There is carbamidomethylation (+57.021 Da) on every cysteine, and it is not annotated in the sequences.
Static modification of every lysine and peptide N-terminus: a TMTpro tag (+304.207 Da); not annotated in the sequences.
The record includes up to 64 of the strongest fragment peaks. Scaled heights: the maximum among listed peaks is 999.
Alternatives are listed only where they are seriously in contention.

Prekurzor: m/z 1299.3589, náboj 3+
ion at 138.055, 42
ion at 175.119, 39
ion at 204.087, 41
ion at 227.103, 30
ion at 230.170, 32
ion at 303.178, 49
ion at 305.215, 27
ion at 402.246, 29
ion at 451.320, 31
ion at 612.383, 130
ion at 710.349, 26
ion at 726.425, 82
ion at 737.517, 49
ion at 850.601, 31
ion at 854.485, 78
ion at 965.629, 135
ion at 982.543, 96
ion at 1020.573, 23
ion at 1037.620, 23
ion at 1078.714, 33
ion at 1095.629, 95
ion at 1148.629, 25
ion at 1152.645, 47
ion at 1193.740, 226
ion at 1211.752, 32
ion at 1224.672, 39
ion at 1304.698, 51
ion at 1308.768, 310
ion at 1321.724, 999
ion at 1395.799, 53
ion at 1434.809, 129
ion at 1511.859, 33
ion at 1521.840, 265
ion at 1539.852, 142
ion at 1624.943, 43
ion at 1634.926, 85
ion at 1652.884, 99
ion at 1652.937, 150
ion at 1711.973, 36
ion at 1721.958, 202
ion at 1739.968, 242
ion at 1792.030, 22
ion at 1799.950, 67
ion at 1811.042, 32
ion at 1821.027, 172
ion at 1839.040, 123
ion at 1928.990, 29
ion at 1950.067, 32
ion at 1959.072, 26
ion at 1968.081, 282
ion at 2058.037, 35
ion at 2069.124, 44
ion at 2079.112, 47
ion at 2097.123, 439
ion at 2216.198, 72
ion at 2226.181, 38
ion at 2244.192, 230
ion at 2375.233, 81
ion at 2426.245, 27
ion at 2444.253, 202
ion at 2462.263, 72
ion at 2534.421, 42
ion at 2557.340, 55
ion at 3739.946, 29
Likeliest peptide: KLDLDN[Deamidated]SGSLSVEEFMSLPELQQNPLVQR
Confidence in the match: very strong, 99%
Other candidates: -
PTMs: deamidation on N6 | Formula: C158[13C]14H281N39[15N]4O56S | Calculated mass: 3895.0534 Da | Precursor mass error: +0.4 ppm | Intensity explained: 94% | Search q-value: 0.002 | From protein: Calcineurin subunit B type 1 (Ppp3r1, P63100) | Protein positions: 29-57
Marked peaks: 1321.724 -> y(11), 2097.123 -> b(14), 1308.768 -> b(6), 1968.081 -> b(13), 1521.840 -> y(13), 1739.968 -> b(11), 2244.192 -> b(15), 1193.740 -> b(5), 1721.958 -> b(11)-H2O, 2444.253 -> y(21), 1821.027 -> b(12)-H2O, 1652.937 -> b(10), 1539.852 -> b(9), 965.629 -> b(3), 612.383 -> y(5), 1434.809 -> y(12), 1839.040 -> b(12), 1652.884 -> y(14), 982.543 -> y(8), 1095.629 -> y(9), 1634.926 -> b(10)-H2O, 726.425 -> y(6), 2375.233 -> b(16), 854.485 -> y(7), 2462.263 -> b(17), 2216.198 -> a(15), 1799.950 -> y(15), 2557.340 -> b(18)-H2O, 1395.799 -> b(7), 1304.698 -> y(11)-NH3, 303.178 -> y(2), 737.517 -> b(1), 2079.112 -> b(14)-H2O, 2069.124 -> a(14), 1624.943 -> a(10), 1224.672 -> y(10), 175.119 -> y(1), 2226.181 -> b(15)-H2O, 1711.973 -> a(11), 2058.037 -> y(17), 1078.714 -> b(4), 1511.859 -> a(9), 1950.067 -> b(13)-H2O, 1811.042 -> a(12), 850.601 -> b(2), 227.103 -> int(PE), 1928.990 -> y(16), 402.246 -> y(3), 2426.245 -> y(21)-H2O, 305.215 -> whole tag, 710.349 -> int(PELQQN)

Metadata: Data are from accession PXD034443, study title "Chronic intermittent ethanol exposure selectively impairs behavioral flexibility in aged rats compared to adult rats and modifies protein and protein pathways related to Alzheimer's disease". Sample from Rattus norvegicus. Conditions of this sample: material: hippocampus; time: young adult (8 weeks old at start); tmt mix: ethanol gavage and water gavage rats; fraction: 2. Protein cleavage by trypsin. MS instrument: Q Exactive HF.